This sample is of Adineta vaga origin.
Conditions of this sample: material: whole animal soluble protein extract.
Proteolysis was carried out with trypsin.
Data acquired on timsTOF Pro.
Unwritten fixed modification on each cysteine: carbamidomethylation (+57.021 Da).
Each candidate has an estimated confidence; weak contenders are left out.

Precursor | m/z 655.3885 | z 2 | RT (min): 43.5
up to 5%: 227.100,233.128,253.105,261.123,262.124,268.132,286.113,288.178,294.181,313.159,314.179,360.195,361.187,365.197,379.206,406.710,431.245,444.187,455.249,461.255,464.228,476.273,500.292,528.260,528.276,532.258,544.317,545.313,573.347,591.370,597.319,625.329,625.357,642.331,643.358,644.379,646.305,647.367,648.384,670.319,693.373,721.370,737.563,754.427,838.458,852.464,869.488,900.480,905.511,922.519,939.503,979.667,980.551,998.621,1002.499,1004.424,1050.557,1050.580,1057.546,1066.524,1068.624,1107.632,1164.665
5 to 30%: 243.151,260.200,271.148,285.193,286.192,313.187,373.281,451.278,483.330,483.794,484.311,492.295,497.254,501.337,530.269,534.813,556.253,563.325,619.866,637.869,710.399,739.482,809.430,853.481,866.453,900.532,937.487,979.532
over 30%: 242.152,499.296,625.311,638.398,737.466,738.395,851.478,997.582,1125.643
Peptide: ALGAPYVHQLIK - almost certain
Formula: C62H100N16O15
Precursor mass error: +5.4 ppm
Intensity explained: 67%
Backbone bonds with an ion: 10 of 11
Precursor neutral mass: 1308.762 Da
Residues whose order the peaks leave open: I11-K12
Peak annotations: 260.200: y2 +IK, 373.281: y3 +L, 501.337: y4 +Q, 638.398: y5 +H, 737.466: y6 +V, 900.532: y7 +Y, 997.582: y8 +P, 499.296: y8^2, 1068.624: y9 +A, 534.813: y9^2, 1125.643: y10 +G, 563.325: y10^2, 619.866: y11^2 +L, 242.152: b3 +ALG, 313.187: b4 +A, 809.430: b8, 937.487: b9 +Q, 1050.580: b10 +L, 483.330: y4-H2O, 484.311: y4-NH3, 980.551: y8-NH3, 285.193: a4, 233.128: internal-PY-CO, 261.123: internal-PY, 360.195: internal-PYV, 379.206: internal-HQL, 492.295: internal-HQLI, 497.254: internal-PYVH, 528.260: internal-YVHQ, 625.311: internal-PYVHQ, 738.395: internal-PYVHQL